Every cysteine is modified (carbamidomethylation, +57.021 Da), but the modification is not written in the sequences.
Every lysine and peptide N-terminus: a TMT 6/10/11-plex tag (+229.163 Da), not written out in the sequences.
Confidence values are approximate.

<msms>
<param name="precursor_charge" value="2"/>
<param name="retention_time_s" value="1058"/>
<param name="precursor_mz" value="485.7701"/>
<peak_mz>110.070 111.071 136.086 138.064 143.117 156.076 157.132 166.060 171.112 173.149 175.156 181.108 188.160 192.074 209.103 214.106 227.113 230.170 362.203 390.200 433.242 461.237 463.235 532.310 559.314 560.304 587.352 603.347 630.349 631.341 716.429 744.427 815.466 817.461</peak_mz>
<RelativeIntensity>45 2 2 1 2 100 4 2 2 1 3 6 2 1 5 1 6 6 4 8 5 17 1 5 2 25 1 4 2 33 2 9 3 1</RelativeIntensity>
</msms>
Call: CAVAIAH (high, 98%)
Modified residues: only the fixed ones
Elemental formula: C39[13C]4H72N11[15N]O11S
Calculated monoisotopic mass: 969.5269 Da
Cleavages seen: 6 of 6
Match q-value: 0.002
Order not fixed by the main ion series: none
Fragment matches:
  156.076 y1 +H
  227.113 y2 +A
  390.200 b1 +C
  461.237 b2 +A
  560.304 b3 +V
  631.341 b4 +A
  744.427 b5 +I
  815.466 b6 +A
  138.064 y1-H2O
  209.103 y2-H2O
  362.203 a1
  433.242 a2
  532.310 a3
  603.347 a4
  716.429 a5
  143.117 int. AV-CO
  171.112 int. AV
  110.070 Imm-H
  230.170 cleaved tag

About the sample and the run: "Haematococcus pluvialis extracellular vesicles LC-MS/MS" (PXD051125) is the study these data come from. Recorded for this sample: organism: Haematococcus pluvialis; material: extracellular vesicles from culture medium; treatment: high light (350 µmol/m2/s) and sodium acetate (45 mM) stress; extract: exosome protein extraction kit, tryptic peptides; method: TMT labelling, HPLC fractionation, LC-MS/MS. Digestion was done with trypsin.